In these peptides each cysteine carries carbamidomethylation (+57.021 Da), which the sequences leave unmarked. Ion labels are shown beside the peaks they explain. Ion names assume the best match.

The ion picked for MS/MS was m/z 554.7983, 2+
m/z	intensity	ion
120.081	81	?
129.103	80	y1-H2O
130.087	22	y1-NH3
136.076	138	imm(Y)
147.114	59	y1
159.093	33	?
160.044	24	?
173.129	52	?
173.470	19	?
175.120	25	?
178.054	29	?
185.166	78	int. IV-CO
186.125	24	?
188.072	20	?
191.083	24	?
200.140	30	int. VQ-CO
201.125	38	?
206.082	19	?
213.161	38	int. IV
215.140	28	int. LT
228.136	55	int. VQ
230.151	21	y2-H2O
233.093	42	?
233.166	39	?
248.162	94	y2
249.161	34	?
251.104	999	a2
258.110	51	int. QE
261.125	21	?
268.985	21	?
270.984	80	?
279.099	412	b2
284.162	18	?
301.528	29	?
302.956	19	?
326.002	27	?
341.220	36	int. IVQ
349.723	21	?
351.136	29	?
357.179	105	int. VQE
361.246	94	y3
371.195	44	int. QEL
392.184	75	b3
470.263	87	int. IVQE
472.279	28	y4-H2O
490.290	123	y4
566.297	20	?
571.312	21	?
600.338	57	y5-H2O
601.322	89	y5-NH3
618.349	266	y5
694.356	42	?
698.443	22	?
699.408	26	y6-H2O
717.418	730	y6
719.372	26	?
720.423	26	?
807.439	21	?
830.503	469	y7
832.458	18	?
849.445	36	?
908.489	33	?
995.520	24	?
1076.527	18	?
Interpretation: DYIVQELTK (near certain, 99%)
Modified residues: none
Elemental formula: C50H81N11O17
Monoisotopic mass: 1107.5812 Da
Bond coverage: 7 of 8
From protein: Aspartate-semialdehyde dehydrogenase (asd, Q1Q2L9)
Location: 62-70
Taxon: Kuenenia stuttgartiensis
Precursor neutral mass: 1107.582 Da
Residues the ladder does not order: D1-Y2

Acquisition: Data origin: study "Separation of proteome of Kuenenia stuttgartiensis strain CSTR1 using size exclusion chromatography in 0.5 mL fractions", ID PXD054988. The sample material stems from Candidatus Kuenenia stuttgartensis. Sample details: run type: fraction series; strain: CSTR1; material: cell extract; extract: size exclusion fraction F3 (0.5 mL); fraction: F3. Digestion: trypsin. These are HCD spectra acquired on Orbitrap Fusion.